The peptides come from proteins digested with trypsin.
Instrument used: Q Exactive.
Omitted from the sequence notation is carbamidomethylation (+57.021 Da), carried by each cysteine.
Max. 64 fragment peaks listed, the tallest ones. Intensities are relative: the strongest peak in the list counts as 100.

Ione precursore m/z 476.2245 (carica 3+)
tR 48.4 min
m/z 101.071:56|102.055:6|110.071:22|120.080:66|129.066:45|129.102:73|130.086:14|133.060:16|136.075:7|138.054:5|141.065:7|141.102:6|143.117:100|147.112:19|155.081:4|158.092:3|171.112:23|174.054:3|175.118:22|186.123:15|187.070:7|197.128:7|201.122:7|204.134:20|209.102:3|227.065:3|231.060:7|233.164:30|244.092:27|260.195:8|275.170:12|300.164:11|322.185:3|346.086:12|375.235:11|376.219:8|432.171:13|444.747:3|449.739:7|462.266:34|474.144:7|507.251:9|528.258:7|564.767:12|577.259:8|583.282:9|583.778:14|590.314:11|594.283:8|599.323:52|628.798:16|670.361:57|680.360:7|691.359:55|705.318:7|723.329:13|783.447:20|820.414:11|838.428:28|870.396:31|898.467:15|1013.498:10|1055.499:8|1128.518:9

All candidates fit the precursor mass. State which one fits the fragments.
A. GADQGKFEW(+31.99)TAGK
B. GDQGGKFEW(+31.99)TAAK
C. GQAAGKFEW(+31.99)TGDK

A. Matched b and y fragment ions: 10 for A, 1 for B and 1 for C.

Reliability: 90%
Fragment matches: {"a2": 101.071, "imm(E)": 102.055, "imm(F)": 120.080, "b2": 129.066, "y1-H2O": 129.102, "y1-NH3": 130.086, "y1": 147.112, "y2-H2O": 186.123, "y2": 204.134, "b3": 244.092, "y3": 275.170, "y4": 376.219, "y9^2": 528.258, "y5-NH3": 577.259, "y10-H2O^2": 583.282, "y10-NH3^2": 583.778, "y5": 594.283, "y6-H2O": 705.318, "y6": 723.329, "y7": 870.396}